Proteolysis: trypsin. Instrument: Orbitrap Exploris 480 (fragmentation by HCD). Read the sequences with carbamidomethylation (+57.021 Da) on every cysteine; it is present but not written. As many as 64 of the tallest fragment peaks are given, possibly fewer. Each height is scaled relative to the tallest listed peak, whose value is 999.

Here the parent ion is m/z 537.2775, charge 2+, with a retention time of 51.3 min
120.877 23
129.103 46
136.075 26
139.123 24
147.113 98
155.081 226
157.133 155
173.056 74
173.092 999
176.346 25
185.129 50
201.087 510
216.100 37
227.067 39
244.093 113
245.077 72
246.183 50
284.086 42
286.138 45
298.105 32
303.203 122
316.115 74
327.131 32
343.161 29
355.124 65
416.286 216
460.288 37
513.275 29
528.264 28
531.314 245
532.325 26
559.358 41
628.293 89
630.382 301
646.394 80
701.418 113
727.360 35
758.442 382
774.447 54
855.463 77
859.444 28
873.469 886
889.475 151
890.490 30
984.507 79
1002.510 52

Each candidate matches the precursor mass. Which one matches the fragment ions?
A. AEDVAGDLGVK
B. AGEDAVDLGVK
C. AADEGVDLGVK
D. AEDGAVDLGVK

Answer: D, AEDGAVDLGVK. Ion matches (b and y): 10 for A, 8 for B, 7 for C and 12 for D.

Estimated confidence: 99%
Assigned peaks: y1-H2O (129.103); y1 (147.113); int(DG) (173.056); a2 (173.092); b2 (201.087); int(ED-H2O) (227.067); int(DGA) (244.093); int(ED) (245.077); y2 (246.183); int(AVD) (286.138); b3-H2O (298.105); y3 (303.203); b3 (316.115); int(DGAV) (343.161); b4-H2O (355.124); y4 (416.286); y5 (531.314); y6 (630.382); y7 (701.418); y8 (758.442); y9-H2O (855.463); y9 (873.469); y10-H2O (984.507); y10 (1002.510)